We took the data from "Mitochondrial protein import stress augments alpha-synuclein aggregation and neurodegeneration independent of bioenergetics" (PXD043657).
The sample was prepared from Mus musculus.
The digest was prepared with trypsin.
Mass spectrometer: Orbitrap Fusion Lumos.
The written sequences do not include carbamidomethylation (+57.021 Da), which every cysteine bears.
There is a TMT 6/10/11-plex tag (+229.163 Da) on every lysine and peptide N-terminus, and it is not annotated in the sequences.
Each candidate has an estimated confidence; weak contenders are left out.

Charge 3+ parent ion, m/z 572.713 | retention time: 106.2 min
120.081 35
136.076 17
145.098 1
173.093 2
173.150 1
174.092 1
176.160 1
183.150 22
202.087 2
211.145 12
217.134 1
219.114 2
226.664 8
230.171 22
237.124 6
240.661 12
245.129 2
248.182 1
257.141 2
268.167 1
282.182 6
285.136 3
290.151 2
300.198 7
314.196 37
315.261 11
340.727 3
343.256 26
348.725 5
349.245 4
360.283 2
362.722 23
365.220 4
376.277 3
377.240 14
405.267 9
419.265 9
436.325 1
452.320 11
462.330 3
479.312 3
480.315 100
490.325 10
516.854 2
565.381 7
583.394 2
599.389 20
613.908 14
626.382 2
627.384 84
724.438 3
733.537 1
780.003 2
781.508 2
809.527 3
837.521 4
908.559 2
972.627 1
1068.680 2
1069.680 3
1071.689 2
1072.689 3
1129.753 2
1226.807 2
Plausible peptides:
  FIPPWLKK, probability 99%
Molecular formula: C78[13C]12H141N14[15N]3O15
Intensity explained: 19%
Organism: Mus musculus
Precursor neutral mass: 1715.117 Da
Peak assignments: 120.081 is Imm-F; 230.171 is tag ion; 349.245 is a1; 376.277 is y1; 377.240 is b1; 462.330 is a2; 490.325 is b2; 516.854 is y4++; 565.381 is y5++; 613.908 is y6++; 733.537 is y2; 1129.753 is y5; 1226.807 is y6